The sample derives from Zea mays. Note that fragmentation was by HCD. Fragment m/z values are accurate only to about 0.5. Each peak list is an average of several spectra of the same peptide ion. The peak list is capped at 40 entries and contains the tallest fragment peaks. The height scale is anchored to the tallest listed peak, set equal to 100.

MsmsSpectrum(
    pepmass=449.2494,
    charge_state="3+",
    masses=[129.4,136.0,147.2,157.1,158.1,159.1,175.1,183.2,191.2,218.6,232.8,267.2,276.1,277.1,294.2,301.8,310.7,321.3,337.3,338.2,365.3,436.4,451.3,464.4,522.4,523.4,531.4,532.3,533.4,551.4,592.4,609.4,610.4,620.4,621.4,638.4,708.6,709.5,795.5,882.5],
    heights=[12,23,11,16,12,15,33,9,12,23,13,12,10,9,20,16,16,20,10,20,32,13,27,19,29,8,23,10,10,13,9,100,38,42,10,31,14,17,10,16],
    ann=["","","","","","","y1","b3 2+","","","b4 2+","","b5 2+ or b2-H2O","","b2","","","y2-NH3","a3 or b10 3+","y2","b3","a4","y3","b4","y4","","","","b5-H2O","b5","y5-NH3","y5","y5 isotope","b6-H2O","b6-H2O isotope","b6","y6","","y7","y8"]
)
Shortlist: {"RHAVSSVSAIYR": "99%"}
Molecular formula: C58H96N20O17
Backbone bonds with an ion: 10 of 11
Residues whose order the peaks leave open: R1-H2